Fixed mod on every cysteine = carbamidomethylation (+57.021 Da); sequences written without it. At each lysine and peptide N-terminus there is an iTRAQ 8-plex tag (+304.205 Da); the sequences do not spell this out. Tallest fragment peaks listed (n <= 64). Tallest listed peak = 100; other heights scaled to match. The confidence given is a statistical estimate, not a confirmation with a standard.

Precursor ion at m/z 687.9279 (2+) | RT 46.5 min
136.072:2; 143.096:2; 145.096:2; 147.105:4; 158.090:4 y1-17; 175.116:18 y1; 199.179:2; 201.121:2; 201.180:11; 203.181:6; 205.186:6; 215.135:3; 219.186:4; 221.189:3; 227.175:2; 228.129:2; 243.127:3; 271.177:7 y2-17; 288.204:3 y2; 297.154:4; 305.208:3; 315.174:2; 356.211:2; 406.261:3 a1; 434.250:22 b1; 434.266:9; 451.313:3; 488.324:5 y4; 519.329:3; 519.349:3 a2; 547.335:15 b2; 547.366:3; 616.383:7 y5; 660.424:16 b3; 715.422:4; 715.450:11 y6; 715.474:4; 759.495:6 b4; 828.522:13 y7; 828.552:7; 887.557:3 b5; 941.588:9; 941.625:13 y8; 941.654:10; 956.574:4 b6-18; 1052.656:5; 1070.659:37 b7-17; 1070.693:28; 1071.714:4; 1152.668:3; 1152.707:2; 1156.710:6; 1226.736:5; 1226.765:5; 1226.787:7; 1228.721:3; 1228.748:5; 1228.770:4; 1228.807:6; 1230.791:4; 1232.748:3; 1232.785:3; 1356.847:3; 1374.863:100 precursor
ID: ELIVQSLLR
Confidence in the match: 99%
Mods: only the fixed ones; Chemical formula: C55[13C]7H111N16[15N]O17; Calculated mass: 1373.8549 Da; Intensity explained: 57%; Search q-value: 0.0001

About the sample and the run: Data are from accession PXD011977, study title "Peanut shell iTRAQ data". The sample was prepared from Arachis hypogaea. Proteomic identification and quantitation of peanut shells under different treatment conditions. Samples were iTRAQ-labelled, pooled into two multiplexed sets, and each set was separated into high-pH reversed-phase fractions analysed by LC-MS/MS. Conditions of this sample: run type: fraction series; material: shell; extract: high-pH reversed-phase peptide fraction; itraq channels: mixed treatment conditions. Peptides were generated by digestion with trypsin. The measurements were made on TripleTOF 5600.